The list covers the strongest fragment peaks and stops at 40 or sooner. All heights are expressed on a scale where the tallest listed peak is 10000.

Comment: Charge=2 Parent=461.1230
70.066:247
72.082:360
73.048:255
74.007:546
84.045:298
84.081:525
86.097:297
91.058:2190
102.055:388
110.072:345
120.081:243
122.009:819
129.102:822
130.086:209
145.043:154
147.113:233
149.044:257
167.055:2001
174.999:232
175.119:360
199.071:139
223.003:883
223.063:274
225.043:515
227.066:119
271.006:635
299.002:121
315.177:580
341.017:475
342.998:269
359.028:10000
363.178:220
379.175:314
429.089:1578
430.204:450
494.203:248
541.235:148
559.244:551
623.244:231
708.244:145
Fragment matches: {"175.119": "y1+", "379.175": "y3+", "494.203": "y4+", "623.244": "y5+", "299.002": "b2+", "315.177": "y3-CH4SO+", "430.204": "y4-CH4SO+", "559.244": "y5-CH4SO+", "708.244": "y6-CH4SO+", "122.009": "a1+", "271.006": "a2+", "84.045": "E-H2O immonium", "102.055": "E immonium"}
Peptide matches:
  C(+45.99)C(+45.99)EDGM(+15.99)R (90%)
Molecular formula: C30H52N10O13S5
Bond coverage: 4 of 6
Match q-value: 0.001
Observed mass: 920.231 Da

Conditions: The biological source of the sample is Homo sapiens. Conditions of this sample: material: nuclear extract of leukemia cells; extract: BRD4 immunopurification, on-bead digest. The peptides come from proteins digested with trypsin. Instrument = Q Exactive; fragmentation = HCD.